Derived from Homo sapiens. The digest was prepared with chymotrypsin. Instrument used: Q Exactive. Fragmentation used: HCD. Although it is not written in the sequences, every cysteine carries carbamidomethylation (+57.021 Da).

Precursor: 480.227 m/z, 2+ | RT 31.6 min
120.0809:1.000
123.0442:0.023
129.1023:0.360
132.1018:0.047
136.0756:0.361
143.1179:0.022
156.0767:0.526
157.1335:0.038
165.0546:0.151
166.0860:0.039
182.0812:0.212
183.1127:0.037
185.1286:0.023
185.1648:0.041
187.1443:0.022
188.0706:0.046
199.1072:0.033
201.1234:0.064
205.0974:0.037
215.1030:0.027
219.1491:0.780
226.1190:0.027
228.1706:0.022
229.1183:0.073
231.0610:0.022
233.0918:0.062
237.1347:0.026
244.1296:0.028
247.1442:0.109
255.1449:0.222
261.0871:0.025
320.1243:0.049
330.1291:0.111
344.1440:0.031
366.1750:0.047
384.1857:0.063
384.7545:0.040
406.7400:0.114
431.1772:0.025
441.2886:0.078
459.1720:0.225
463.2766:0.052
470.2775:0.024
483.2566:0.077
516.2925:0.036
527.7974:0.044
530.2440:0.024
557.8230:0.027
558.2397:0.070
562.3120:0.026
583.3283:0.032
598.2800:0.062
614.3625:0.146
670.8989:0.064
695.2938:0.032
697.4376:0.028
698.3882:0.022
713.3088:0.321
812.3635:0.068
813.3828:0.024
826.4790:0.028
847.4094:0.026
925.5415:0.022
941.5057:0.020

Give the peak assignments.
156.08 [y1 +H] | 255.14 [y2 +V] | 384.19 [y3 +E] | 483.26 [y4 +V] | 598.28 [y5 +D] | 713.31 [y6 +D] | 247.14 [b2 +FV] | 237.13 [y2-H2O] | 366.18 [y3-H2O] | 695.29 [y6-H2O] | 219.15 [a2] | 201.12 [internal VE-CO] | 215.10 [internal VD] | 229.12 [internal VE] | 231.06 [internal DD] | 330.13 [internal VDD] | 344.14 [internal DVE] | 459.17 [internal DDVE] | 120.08 [immonium F]

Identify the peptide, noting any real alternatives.
FVDDVEVH [0.99]